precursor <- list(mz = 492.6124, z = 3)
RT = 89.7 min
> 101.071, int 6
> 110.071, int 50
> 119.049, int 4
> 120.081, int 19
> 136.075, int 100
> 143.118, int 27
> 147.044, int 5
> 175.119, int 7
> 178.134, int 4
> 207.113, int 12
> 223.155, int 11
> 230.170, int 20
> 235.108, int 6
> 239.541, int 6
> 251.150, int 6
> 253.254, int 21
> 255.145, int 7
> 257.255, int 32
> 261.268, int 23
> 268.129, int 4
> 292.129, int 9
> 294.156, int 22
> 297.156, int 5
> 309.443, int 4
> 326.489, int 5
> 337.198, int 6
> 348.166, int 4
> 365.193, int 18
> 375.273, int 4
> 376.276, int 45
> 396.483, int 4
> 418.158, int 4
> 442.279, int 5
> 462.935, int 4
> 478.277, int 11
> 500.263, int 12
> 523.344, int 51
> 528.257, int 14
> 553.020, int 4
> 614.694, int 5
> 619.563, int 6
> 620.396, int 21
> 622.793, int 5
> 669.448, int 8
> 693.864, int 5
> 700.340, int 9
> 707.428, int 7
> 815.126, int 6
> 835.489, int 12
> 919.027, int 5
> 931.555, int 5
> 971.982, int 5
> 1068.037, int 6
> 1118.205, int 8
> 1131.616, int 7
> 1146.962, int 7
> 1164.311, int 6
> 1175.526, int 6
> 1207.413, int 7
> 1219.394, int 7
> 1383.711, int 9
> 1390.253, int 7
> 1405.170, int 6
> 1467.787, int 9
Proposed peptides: {"YAGVHIAGSPFK(+229.16)": "99%"}
Modifications: a TMT 6/10/11-plex tag on K12; Formula: C67[13C]4H107N16[15N]O17; Monoisotopic mass: 1474.8135 Da; Share of listed intensity explained: 56%; Cleavages seen: 8 of 11; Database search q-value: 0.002; From protein: Calponin-homology (CH) domain-containing protein (MGAL_10B092334B, A0A8B6CEG0); Protein's organism: Mytilus galloprovincialis; Order taken from the database: Y1-A2, V4-H5, A7-G8
Peak labels: 136.08 = immonium Y, 523.34 = y2, 110.07 = immonium H, 376.28 = y1, 294.16 = int(GVH), 620.40 = y3, 230.17 = whole tag, 120.08 = immonium F, 365.19 = int(AGVH), 528.26 = b5, 207.11 = a2, 835.49 = y6, 500.26 = a5, 223.16 = int(HI-CO), 292.13 = b3, 707.43 = y4, 251.15 = int(HI), 235.11 = b2

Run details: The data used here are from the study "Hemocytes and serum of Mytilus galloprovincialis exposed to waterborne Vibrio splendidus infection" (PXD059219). This sample is of Mytilus galloprovincialis origin. Experimental condition: run type: fraction series; material: hemocytes; tmt mix: 5 control and 5 Vibrio splendidus infected pools; fraction: high pH fraction 4. Proteins were digested with trypsin. Acquisition instrument: LTQ Orbitrap Elite.